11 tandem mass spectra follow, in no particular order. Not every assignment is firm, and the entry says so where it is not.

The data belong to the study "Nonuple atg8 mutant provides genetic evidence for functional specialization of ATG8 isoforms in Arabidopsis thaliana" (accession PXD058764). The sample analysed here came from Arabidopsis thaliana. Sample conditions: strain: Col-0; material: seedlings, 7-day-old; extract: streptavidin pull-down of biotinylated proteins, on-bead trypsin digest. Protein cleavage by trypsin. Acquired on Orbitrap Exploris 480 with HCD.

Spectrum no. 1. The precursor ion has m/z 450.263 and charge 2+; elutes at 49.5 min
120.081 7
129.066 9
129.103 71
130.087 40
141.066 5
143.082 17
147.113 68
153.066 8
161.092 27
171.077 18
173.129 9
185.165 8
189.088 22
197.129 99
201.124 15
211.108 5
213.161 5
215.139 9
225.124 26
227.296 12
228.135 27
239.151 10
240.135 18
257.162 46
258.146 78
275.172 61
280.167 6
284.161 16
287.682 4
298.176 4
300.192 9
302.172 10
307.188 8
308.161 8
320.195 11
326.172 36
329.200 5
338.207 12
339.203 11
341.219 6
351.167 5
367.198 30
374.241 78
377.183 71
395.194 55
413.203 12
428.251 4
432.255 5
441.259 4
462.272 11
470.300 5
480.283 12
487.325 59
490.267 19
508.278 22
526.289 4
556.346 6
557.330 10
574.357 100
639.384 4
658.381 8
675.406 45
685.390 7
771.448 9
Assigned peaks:
m/z 147.113: y1
m/z 275.172: y2
m/z 374.241: y3
m/z 487.325: y4
m/z 574.357: y5
m/z 287.682: y5++
m/z 675.406: y6
m/z 338.207: y6++
m/z 225.124: b2
m/z 326.172: b3
m/z 413.203: b4
m/z 526.289: b5
m/z 129.103: y1-H2O
m/z 130.087: y1-NH3
m/z 257.162: y2-H2O
m/z 258.146: y2-NH3
m/z 470.300: y4-NH3
m/z 556.346: y5-H2O
m/z 557.330: y5-NH3
m/z 658.381: y6-NH3
m/z 329.200: y6-H2O++
m/z 308.161: b3-H2O
m/z 395.194: b4-H2O
m/z 508.278: b5-H2O
m/z 197.129: a2
m/z 298.176: a3
m/z 441.259: prec-H2O++
m/z 161.092: int TS-CO
m/z 171.077: int TS-H2O
m/z 173.129: int SL-CO
m/z 185.165: int LV-CO
m/z 189.088: int TS
m/z 201.124: int SL
m/z 213.161: int LV
m/z 215.139: int LT
m/z 228.135: int VQ
m/z 284.161: int LTS-H2O
m/z 300.192: int SLV
m/z 302.172: int LTS
m/z 341.219: int LVQ
m/z 428.251: int SLVQ
Best match: [-18.0106]-ELTSLVQK
Confidence in the match: 75%

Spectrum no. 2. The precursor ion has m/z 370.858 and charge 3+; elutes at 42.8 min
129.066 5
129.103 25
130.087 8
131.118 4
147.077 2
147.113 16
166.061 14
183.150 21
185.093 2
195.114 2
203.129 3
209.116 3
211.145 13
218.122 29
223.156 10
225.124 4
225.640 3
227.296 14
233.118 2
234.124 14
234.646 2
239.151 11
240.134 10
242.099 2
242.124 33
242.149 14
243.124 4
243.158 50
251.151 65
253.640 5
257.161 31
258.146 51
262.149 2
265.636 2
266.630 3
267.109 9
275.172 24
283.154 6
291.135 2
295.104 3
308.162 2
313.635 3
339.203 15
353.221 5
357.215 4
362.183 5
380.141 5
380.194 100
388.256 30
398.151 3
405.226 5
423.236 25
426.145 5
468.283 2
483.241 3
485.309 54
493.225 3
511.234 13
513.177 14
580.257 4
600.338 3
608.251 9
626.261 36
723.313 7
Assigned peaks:
m/z 147.113: y1
m/z 275.172: y2
m/z 388.256: y3
m/z 485.309: y4
m/z 243.158: y4++
m/z 600.338: y5
m/z 251.151: b2
m/z 380.194: b3
m/z 511.234: b4
m/z 626.261: b5
m/z 313.635: b5++
m/z 723.313: b6
m/z 129.103: y1-H2O
m/z 130.087: y1-NH3
m/z 257.161: y2-H2O
m/z 258.146: y2-NH3
m/z 468.283: y4-NH3
m/z 234.646: y4-NH3++
m/z 362.183: b3-H2O
m/z 493.225: b4-H2O
m/z 608.251: b5-H2O
m/z 223.156: a2
m/z 483.241: a4
m/z 183.150: int PL-CO
m/z 211.145: int PL
m/z 242.149: int LQ
m/z 267.109: int HE
m/z 339.203: int PLQ
m/z 380.141: int HEM-H2O
m/z 398.151: int HEM
m/z 513.177: int HEMD
Best match: LHEMDPLQK
Confidence in the match: 99%
Calculated mass: 1109.5539 Da | Cleavages seen: 7 of 8 | Stretches of unproven order: L1-H2

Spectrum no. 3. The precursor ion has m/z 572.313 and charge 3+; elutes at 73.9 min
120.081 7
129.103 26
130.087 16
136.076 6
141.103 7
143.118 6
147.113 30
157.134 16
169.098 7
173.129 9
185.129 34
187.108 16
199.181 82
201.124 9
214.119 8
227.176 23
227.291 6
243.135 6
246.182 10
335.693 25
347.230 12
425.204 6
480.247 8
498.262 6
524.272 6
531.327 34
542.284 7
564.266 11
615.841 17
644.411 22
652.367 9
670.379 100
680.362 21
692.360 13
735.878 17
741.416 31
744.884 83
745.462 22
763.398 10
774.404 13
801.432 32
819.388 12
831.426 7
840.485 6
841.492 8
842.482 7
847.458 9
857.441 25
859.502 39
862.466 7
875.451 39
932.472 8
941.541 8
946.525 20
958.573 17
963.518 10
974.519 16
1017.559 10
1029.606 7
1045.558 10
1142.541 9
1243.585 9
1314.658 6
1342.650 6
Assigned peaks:
m/z 147.113: y1
m/z 246.182: y2
m/z 347.230: y3
m/z 670.379: y6
m/z 335.693: y6++
m/z 741.416: y7
m/z 840.485: y8
m/z 941.541: y9
m/z 680.362: y13++
m/z 744.884: y14++
m/z 801.432: y15++
m/z 227.176: b2
m/z 564.266: b5
m/z 774.404: b7
m/z 875.451: b8
m/z 974.519: b9
m/z 1045.558: b10
m/z 129.103: y1-H2O
m/z 130.087: y1-NH3
m/z 652.367: y6-H2O
m/z 735.878: y14-H2O++
m/z 857.441: b8-H2O
m/z 199.181: a2
m/z 847.458: a8
m/z 946.525: a9
m/z 1017.559: a10
m/z 141.103: int AP-CO
m/z 169.098: int AP
m/z 173.129: int TV-CO
m/z 201.124: int TV
m/z 243.135: int IE
m/z 425.204: int PPET
m/z 524.272: int PPETV
Best match: IIEEGPITVAPPETVK with a sodium ion in place of a proton (+21.982 Da) (unlocalised)
Confidence in the match: 90%

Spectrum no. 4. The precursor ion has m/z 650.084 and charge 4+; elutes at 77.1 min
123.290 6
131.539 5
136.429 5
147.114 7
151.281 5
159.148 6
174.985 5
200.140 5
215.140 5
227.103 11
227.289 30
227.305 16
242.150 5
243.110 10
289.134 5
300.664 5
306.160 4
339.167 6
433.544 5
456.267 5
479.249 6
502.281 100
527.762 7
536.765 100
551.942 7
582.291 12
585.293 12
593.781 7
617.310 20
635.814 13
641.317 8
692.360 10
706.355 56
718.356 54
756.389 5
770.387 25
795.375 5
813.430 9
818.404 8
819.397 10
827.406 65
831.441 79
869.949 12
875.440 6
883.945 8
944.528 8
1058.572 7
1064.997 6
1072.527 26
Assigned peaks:
m/z 306.160: y2
m/z 502.281: y4
m/z 617.310: y5
m/z 718.356: y6
m/z 831.441: y7
m/z 944.528: y8
m/z 1058.572: y9
m/z 479.249: b8++
m/z 1072.527: b9
m/z 536.765: b9++
m/z 585.293: b10++
m/z 433.544: b11+++
m/z 706.355: b12++
m/z 770.387: b13++
m/z 827.406: b14++
m/z 551.942: b14+++
m/z 883.945: b15++
m/z 289.134: y2-NH3
m/z 813.430: y7-H2O
m/z 527.762: b9-H2O++
m/z 818.404: b14-H2O++
m/z 875.440: b15-NH3++
m/z 215.140: int LT
m/z 227.103: int PE
m/z 242.150: int IQ
m/z 243.110: int QN
m/z 582.291: int PEIQN
Best match: ERQAK[+28.0313]GMQDPEIQNILTDPVMR
Confidence in the match: 55%
Could also be: ER[+28.0313]QAKGMQDPEIQNILTDPVMR (30%)
Localization is not certain.

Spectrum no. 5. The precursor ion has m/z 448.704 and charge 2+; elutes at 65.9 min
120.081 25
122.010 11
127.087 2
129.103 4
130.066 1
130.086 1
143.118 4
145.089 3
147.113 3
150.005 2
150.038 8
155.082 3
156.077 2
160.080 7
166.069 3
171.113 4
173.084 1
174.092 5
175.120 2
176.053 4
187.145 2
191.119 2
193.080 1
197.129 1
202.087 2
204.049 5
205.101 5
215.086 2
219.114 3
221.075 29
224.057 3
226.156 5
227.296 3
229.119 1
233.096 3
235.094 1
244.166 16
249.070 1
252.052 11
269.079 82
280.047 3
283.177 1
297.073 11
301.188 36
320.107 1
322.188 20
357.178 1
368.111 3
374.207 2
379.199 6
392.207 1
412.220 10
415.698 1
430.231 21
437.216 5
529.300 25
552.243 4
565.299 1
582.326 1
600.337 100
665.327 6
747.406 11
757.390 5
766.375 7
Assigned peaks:
m/z 147.113: y1
m/z 244.166: y2
m/z 301.188: y3
m/z 430.231: y4
m/z 529.300: y5
m/z 600.337: y6
m/z 747.406: y7
m/z 374.207: y7++
m/z 297.073: b2
m/z 368.111: b3
m/z 129.103: y1-H2O
m/z 130.086: y1-NH3
m/z 226.156: y2-H2O
m/z 283.177: y3-H2O
m/z 412.220: y4-H2O
m/z 582.326: y6-H2O
m/z 122.010: a1
m/z 269.079: a2
m/z 127.087: int GP-CO
m/z 143.118: int AV-CO
m/z 155.082: int GP
m/z 171.113: int AV
m/z 191.119: int FA-CO
m/z 219.114: int FA
m/z 229.119: int VE
m/z 357.178: int AVEG
m/z 120.081: F immonium
Best match: C[+45.9877]FAVEGPK
Confidence in the match: 99%
Calculated mass: 895.3932 Da | Cleavages seen: 7 of 7 | Stretches of unproven order: none

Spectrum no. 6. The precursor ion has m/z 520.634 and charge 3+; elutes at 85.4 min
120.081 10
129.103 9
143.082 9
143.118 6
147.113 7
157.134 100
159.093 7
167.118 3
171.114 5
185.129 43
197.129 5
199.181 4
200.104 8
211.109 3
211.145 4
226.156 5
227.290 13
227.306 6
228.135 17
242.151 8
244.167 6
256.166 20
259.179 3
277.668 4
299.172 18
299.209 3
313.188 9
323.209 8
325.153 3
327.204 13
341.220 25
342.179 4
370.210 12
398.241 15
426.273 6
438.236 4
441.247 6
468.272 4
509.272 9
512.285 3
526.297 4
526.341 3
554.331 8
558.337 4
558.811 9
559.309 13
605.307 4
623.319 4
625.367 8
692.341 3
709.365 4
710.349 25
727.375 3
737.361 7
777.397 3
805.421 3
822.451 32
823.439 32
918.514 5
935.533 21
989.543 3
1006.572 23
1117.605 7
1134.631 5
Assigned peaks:
m/z 147.113: y1
m/z 244.167: y2
m/z 341.220: y3
m/z 171.114: y3++
m/z 398.241: y4
m/z 526.297: y5
m/z 709.365: y7
m/z 822.451: y8
m/z 935.533: y9
m/z 468.272: y9++
m/z 1006.572: y10
m/z 1134.631: y11
m/z 185.129: b2
m/z 256.166: b3
m/z 327.204: b4
m/z 426.273: b5
m/z 554.331: b6
m/z 625.367: b7
m/z 129.103: y1-H2O
m/z 226.156: y2-H2O
m/z 323.209: y3-H2O
m/z 509.272: y5-NH3
m/z 623.319: y6-NH3
m/z 692.341: y7-NH3
m/z 805.421: y8-NH3
m/z 918.514: y9-NH3
m/z 989.543: y10-NH3
m/z 1117.605: y11-NH3
m/z 558.811: y11-H2O++
m/z 559.309: y11-NH3++
m/z 167.118: b2-H2O
m/z 157.134: a2
m/z 299.209: a4
m/z 143.082: int AA
m/z 200.104: int QA
m/z 228.135: int VQ
m/z 242.151: int AAV
m/z 299.172: int AVQ
m/z 313.188: int QAL
m/z 370.210: int AAVQ
Best match: ALAAVQALLS[-18.0106]NQGPPK
Confidence in the match: 75%

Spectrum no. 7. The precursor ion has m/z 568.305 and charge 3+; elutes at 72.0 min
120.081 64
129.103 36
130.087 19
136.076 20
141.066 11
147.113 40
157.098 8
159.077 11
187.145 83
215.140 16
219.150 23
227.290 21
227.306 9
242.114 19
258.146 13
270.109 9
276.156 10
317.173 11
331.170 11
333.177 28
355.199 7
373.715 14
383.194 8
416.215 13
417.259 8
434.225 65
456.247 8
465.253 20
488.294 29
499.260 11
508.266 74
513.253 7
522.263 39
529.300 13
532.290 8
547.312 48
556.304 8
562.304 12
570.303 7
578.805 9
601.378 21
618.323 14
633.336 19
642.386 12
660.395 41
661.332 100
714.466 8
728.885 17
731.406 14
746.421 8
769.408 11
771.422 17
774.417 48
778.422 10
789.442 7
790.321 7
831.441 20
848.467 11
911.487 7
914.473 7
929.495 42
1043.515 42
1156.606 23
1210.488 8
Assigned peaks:
m/z 147.113: y1
m/z 276.156: y2
m/z 333.177: y3
m/z 434.225: y4
m/z 547.312: y5
m/z 660.395: y6
m/z 789.442: y7
m/z 929.495: y9
m/z 465.253: y9++
m/z 728.885: y13++
m/z 778.422: y14++
m/z 532.290: b4
m/z 661.332: b5
m/z 331.170: b5++
m/z 774.417: b6
m/z 831.441: b7
m/z 914.473: b8
m/z 1043.515: b9
m/z 522.263: b9++
m/z 1156.606: b10
m/z 578.805: b10++
m/z 129.103: y1-H2O
m/z 130.087: y1-NH3
m/z 258.146: y2-H2O
m/z 416.215: y4-H2O
m/z 529.300: y5-H2O
m/z 642.386: y6-H2O
m/z 771.422: y7-H2O
m/z 911.487: y9-H2O
m/z 456.247: y9-H2O++
m/z 769.408: y14-H2O++
m/z 513.253: b9-H2O++
m/z 219.150: a2
m/z 633.336: a5
m/z 746.421: a6
m/z 562.304: prec-H2O+++
m/z 141.066: int GT[-18.0106]
m/z 159.077: int TG
m/z 187.145: int LT-CO
m/z 215.140: int LT
m/z 270.109: int GT[-18.0106]E
m/z 383.194: int ELGT[-18.0106]
m/z 120.081: F immonium
Best match: FVREELGT[-18.0106]ELLTGEK
Confidence in the match: 80%
Could also be: FVREELGTE[-18.0106]LLTGEK (10%)
Localization is not certain.

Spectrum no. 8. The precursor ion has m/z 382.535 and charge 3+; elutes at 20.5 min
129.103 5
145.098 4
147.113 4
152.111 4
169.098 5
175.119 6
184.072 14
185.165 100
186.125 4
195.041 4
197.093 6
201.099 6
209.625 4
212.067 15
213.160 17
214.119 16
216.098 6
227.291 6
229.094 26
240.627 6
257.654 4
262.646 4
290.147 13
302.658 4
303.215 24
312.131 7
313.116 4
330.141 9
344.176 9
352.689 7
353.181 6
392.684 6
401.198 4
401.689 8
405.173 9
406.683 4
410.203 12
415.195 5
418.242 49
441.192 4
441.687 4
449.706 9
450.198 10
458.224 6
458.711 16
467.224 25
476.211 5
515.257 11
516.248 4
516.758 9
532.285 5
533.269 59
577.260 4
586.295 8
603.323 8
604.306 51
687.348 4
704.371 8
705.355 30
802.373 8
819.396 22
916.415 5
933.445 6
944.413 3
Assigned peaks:
m/z 147.113: y1
m/z 533.269: y4
m/z 604.306: y5
m/z 302.658: y5++
m/z 705.355: y6
m/z 353.181: y6++
m/z 819.396: y7
m/z 410.203: y7++
m/z 129.103: y1-H2O
m/z 515.257: y4-H2O
m/z 516.248: y4-NH3
m/z 586.295: y5-H2O
m/z 687.348: y6-H2O
m/z 344.176: y6-H2O++
m/z 802.373: y7-NH3
m/z 401.198: y7-H2O++
m/z 401.689: y7-NH3++
Best match: GLGVNTAPW[+15.9949]SK
Confidence in the match: 65%
Could also be: GLGVNTAP[+15.9949]WSK (10%)
Localization is not certain.

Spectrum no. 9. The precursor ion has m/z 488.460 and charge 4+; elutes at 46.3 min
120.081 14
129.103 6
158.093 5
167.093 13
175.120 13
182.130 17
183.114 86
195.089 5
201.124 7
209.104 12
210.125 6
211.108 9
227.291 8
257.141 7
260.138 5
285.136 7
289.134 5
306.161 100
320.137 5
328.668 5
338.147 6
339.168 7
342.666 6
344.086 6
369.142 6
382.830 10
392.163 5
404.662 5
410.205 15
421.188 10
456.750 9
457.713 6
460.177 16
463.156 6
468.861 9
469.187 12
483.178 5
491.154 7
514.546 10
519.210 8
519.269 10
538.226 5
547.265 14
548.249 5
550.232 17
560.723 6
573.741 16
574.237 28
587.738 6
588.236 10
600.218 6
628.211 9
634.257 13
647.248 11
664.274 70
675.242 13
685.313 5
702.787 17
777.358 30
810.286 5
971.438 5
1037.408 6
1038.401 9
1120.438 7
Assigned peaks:
m/z 175.120: y1
m/z 306.161: y2
m/z 421.188: y3
m/z 550.232: y4
m/z 664.274: y5
m/z 777.358: y6
m/z 457.713: y7++
m/z 971.438: y8
m/z 1120.438: y9
m/z 560.723: y9++
m/z 634.257: y10++
m/z 702.787: y11++
m/z 468.861: y11+++
m/z 514.546: y12+++
m/z 538.226: y13+++
m/z 339.168: b3
m/z 410.205: b4
m/z 547.265: b5
m/z 342.666: b6++
m/z 1037.408: b9
m/z 519.210: b9++
m/z 587.738: b10++
m/z 392.163: b10+++
m/z 158.093: y1-NH3
m/z 289.134: y2-NH3
m/z 647.248: y5-NH3
m/z 210.125: b2-H2O
m/z 211.108: b2-NH3
m/z 519.269: a5
m/z 167.093: int GH-CO
m/z 195.089: int GH
m/z 209.104: int AH
m/z 257.141: int HF-CO
m/z 285.136: int HF
m/z 320.137: int E[-18.0106]AH
m/z 344.086: int C[+45.9877]GH
m/z 491.154: int HFC[+45.9877]G
m/z 120.081: F immonium
Best match: QVE[-18.0106]AHHFC[+45.9877]GHINEDMR
Confidence in the match: 85%
Calculated mass: 1949.8083 Da | Cleavages seen: 13 of 15 | Stretches of unproven order: Q1-E3

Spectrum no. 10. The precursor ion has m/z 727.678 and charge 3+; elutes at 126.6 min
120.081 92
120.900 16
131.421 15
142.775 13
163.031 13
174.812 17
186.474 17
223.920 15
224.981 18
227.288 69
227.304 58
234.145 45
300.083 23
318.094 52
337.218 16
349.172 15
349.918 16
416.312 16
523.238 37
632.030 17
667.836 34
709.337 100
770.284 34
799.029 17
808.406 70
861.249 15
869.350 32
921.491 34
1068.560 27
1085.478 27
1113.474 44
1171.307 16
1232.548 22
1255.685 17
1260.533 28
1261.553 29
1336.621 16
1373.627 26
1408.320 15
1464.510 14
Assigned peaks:
m/z 234.145: y2
m/z 349.172: y3
m/z 523.238: y5
m/z 709.337: y7
m/z 808.406: y8
m/z 921.491: y9
m/z 1068.560: y10
m/z 770.284: b7
m/z 869.350: b8
m/z 1113.474: b10
m/z 1260.533: b11
m/z 1373.627: b12
m/z 1085.478: a10
m/z 1232.548: a11
m/z 120.081: F immonium
Best match: DSDLTTDVPFFLVSVSSDSK, carrying a sodium ion in place of a proton (+21.982 Da) at an undetermined site
Confidence in the match: 40%

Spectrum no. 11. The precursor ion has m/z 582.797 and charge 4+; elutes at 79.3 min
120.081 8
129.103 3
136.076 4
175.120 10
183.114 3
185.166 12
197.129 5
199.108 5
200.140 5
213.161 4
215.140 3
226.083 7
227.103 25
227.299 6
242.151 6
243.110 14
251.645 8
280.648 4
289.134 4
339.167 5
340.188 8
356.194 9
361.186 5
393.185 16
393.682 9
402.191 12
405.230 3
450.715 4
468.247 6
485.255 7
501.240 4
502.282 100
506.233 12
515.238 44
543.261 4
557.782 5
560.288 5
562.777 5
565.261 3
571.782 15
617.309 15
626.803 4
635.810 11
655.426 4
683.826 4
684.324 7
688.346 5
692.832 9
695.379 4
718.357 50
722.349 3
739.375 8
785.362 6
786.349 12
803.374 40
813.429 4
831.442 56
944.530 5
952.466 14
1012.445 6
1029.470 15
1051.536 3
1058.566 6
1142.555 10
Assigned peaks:
m/z 175.120: y1
m/z 405.230: y3
m/z 502.282: y4
m/z 251.645: y4++
m/z 617.309: y5
m/z 718.357: y6
m/z 831.442: y7
m/z 944.530: y8
m/z 1058.566: y9
m/z 560.288: b5
m/z 280.648: b5++
m/z 688.346: b6
m/z 803.374: b7
m/z 402.191: b7++
m/z 450.715: b8++
m/z 1029.470: b9
m/z 515.238: b9++
m/z 1142.555: b10
m/z 571.782: b10++
m/z 635.810: b11++
m/z 692.832: b12++
m/z 289.134: y2-NH3
m/z 485.255: y4-NH3
m/z 813.429: y7-H2O
m/z 543.261: b5-NH3
m/z 739.375: b7-CH4SO
m/z 785.362: b7-H2O
m/z 786.349: b7-NH3
m/z 393.185: b7-H2O++
m/z 393.682: b7-NH3++
m/z 1012.445: b9-NH3
m/z 506.233: b9-H2O++
m/z 562.777: b10-H2O++
m/z 626.803: b11-H2O++
m/z 683.826: b12-H2O++
m/z 684.324: b12-NH3++
m/z 197.129: int PV
m/z 199.108: int PE-CO
m/z 215.140: int LT
m/z 227.103: int PE
m/z 242.151: int IQ
m/z 243.110: int QN
m/z 340.188: int PEI
m/z 356.194: int IQN
m/z 468.247: int PEIQ
m/z 695.379: int PEIQNI
Best match: QAK[+28.0313]GM[+15.9949]QDPEIQNILTDPVMR
Confidence in the match: 85%
Calculated mass: 2327.1614 Da | Cleavages seen: 14 of 19 | Stretches of unproven order: Q1-M5, V18-M19